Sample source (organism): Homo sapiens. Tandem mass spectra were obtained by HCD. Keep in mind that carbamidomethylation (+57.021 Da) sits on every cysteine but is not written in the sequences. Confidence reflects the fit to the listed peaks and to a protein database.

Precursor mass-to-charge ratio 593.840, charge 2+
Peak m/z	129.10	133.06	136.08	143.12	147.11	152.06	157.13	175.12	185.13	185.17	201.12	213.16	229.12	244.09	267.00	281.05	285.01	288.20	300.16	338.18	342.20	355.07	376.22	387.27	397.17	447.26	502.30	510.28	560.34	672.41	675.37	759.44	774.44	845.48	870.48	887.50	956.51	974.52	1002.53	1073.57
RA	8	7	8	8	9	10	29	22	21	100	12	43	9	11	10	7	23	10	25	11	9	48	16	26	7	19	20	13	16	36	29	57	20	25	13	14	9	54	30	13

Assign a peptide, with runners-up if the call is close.
  IVEAVDIASAAK, probability 0.99

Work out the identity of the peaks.
185.17 (a(2)); 974.52 (y(10)); 213.16 (b(2)); 157.13 (int. IA-28); 675.37 (y(7)); 845.48 (y(9)); 300.16 (int. VEA); 185.13 (int. IA); 774.44 (y(8)); 447.26 (y(5)); 560.34 (y(6)); 376.22 (y(4)); 201.12 (y(2)-17); 956.51 (y(10)-18); 229.12 (int. VE); 147.11 (y(1)); 342.20 (b(3)); 129.10 (y(1)-18)

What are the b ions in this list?
b2 and b3.